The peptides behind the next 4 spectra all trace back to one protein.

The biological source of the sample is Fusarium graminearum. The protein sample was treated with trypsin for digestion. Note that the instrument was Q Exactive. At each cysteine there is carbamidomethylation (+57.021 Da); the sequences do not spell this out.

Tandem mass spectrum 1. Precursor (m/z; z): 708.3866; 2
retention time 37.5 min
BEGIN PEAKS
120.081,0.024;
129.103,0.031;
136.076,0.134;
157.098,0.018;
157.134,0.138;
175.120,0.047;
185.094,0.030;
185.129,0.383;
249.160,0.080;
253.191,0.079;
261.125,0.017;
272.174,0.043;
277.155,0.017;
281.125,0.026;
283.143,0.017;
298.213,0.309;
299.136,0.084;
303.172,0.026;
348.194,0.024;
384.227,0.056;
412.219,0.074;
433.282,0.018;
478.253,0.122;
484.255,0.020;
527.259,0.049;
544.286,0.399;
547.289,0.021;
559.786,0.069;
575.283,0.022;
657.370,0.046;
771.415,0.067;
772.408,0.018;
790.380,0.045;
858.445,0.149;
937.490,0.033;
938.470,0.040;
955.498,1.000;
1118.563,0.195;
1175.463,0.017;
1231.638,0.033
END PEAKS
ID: ALIYPSNIPANSR (near certain)
Peak assignments: 175.120 -> y1 | 544.286 -> y5 | 657.370 -> y6 | 771.415 -> y7 | 858.445 -> y8 | 955.498 -> y9 | 478.253 -> y9^2 | 1118.563 -> y10 | 559.786 -> y10^2 | 1231.638 -> y11 | 185.129 -> b2 | 298.213 -> b3 | 527.259 -> y5-17 | 937.490 -> y9-18 | 938.470 -> y9-17 | 157.134 -> a2 | 157.098 -> int PS-28 | 185.094 -> int PS | 249.160 -> int IY-28 | 261.125 -> int YP | 277.155 -> int IY | 281.125 -> int PSN-18 | 283.143 -> int PAN | 299.136 -> int PSN | 412.219 -> int PSNI | 136.076 -> imm(Y)

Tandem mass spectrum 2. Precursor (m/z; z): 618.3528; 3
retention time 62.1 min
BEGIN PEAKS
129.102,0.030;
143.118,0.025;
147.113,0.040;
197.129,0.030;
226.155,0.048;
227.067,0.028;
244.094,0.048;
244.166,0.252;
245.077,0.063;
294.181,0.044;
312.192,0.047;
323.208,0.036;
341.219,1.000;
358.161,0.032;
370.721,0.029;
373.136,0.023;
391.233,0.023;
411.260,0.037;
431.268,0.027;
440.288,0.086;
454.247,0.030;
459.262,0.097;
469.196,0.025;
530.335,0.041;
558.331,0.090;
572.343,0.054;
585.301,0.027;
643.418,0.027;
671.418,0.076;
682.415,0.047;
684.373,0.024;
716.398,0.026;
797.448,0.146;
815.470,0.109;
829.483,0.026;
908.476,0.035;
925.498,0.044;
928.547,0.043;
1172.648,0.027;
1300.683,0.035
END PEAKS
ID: VPTLFISGLQDEIVPPK (near certain)
Peak assignments: 147.113 -> y1 | 244.166 -> y2 | 341.219 -> y3 | 440.288 -> y4 | 682.415 -> y6 | 797.448 -> y7 | 925.498 -> y8 | 197.129 -> b2 | 411.260 -> b4 | 558.331 -> b5 | 671.418 -> b6 | 815.470 -> b8 | 928.547 -> b9 | 1300.683 -> b12 | 129.102 -> y1-18 | 226.155 -> y2-18 | 323.208 -> y3-18 | 908.476 -> y8-17 | 454.247 -> y8-18^2 | 530.335 -> a5 | 643.418 -> a6 | 227.067 -> int DE-18 | 244.094 -> int QD | 245.077 -> int DE | 294.181 -> int VPP | 312.192 -> int PTL | 358.161 -> int DEI | 373.136 -> int QDE | 459.262 -> int PTLF | 572.343 -> int PTLFI

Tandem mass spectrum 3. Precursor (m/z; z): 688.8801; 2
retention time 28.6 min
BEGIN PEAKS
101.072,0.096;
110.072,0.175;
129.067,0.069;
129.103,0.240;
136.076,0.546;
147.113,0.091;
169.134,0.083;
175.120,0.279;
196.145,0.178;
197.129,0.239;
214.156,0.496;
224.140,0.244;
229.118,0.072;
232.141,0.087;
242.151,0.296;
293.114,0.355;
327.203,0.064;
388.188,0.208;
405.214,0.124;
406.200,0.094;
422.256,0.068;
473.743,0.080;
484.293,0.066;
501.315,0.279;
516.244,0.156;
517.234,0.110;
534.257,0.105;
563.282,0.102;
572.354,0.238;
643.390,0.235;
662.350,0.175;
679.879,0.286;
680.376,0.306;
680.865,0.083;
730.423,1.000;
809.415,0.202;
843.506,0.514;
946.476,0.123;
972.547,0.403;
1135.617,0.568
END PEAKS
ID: QLYEISAAPTKR (near certain)
Peak assignments: 175.120 -> y1 | 501.315 -> y4 | 572.354 -> y5 | 643.390 -> y6 | 730.423 -> y7 | 843.506 -> y8 | 422.256 -> y8^2 | 972.547 -> y9 | 1135.617 -> y10 | 242.151 -> b2 | 405.214 -> b3 | 534.257 -> b4 | 484.293 -> y4-17 | 224.140 -> b2-18 | 388.188 -> b3-17 | 516.244 -> b4-18 | 517.234 -> b4-17 | 101.072 -> a1 | 214.156 -> a2 | 679.879 -> prec-18^2 | 680.376 -> prec-17^2 | 293.114 -> int YE | 327.203 -> int PTK | 406.200 -> int LYE | 136.076 -> imm(Y)

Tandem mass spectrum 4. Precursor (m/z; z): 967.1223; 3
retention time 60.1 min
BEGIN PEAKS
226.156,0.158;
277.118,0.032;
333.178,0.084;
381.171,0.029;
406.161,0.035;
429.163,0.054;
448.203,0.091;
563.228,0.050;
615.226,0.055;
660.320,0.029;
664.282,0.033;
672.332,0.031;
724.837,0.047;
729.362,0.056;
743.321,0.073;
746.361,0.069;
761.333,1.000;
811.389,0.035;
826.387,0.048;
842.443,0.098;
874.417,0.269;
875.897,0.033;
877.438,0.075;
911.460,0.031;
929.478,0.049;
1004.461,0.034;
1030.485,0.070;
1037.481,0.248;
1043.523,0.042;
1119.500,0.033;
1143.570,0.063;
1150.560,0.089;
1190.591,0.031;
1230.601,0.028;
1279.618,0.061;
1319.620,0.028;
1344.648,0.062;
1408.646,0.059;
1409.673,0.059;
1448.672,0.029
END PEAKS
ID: SDVPKPSDFGLSNFEELYIPTDDGEK (near certain)
Peak assignments: 333.178 -> y3 | 448.203 -> y4 | 563.228 -> y5 | 664.282 -> y6 | 761.333 -> y7 | 381.171 -> y7^2 | 874.417 -> y8 | 1037.481 -> y9 | 1150.560 -> y10 | 1279.618 -> y11 | 1408.646 -> y12 | 826.387 -> b8 | 1030.485 -> b10 | 1143.570 -> b11 | 1230.601 -> b12 | 1344.648 -> b13 | 746.361 -> b14^2 | 743.321 -> y7-18 | 226.156 -> int PK | 277.118 -> int FE | 406.161 -> int FEE | 429.163 -> int PTDD | 615.226 -> int PTDDGE | 672.332 -> int PKPSDF

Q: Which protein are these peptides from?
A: Serine aminopeptidase S33 domain-containing protein (FUG_LOCUS426003, A0A4E9EE96, Gibberella zeae).

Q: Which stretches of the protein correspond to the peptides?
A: ALIYPSNIPANSR (63-75), SDVPKPSDFGLSNFEELYIPTDDGEK (76-101), VPTLFISGLQDEIVPPK (261-277), QLYEISAAPTKR (281-292).

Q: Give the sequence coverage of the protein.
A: Coverage = 68/332 residues = 20%.